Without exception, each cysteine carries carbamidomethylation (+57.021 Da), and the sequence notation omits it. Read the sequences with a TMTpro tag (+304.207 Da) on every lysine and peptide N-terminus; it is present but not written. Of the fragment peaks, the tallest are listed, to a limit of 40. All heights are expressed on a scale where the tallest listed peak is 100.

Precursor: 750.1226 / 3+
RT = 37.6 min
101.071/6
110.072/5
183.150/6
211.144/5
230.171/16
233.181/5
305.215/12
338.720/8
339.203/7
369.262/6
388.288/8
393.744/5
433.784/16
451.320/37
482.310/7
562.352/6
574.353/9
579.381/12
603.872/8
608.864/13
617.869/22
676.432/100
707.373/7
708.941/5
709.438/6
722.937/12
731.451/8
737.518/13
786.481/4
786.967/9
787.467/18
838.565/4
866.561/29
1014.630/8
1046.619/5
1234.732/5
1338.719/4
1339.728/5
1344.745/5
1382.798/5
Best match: KEPPSSPLQPQK (confidence 0.99)
Modifications: only the fixed ones; Molecular formula: C83[13C]21H173N19[15N]6O28; Precursor error: +2.3 ppm; Bonds covered: 9 of 11; Taxon: Homo sapiens; Precursor neutral mass: 2247.346 Da; Cleavage: one end was not made by the enzyme; Stretches of unproven order: P4-S5, P7-L8
Fragment assignments:
451.320 → y1
579.381 → y2
676.432 → y3
338.720 → y3^2
1014.630 → y6
1382.798 → y10
737.518 → b1
369.262 → b1^2
866.561 → b2
433.784 → b2^2
482.310 → b3^2
574.353 → b5^2
1234.732 → b6
617.869 → b6^2
722.937 → b8^2
786.967 → b9^2
562.352 → y2-17
786.481 → y4-18
787.467 → y4-17
608.864 → b6-18^2
838.565 → a2
183.150 → internal PL-28
211.144 → internal PL
339.203 → internal PLQ
101.071 → immonium Q
305.215 → whole tag

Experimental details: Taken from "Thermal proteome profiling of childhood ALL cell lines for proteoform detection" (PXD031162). The sample derives from Homo sapiens. Sample details: material: cells; health: childhood B cell precursor acute lymphoblastic leukemia; extract: soluble protein after heat treatment; fraction: 55. Digestion enzyme: trypsin. The mass spectrometer used was Q Exactive HF, with HCD as the fragmentation method.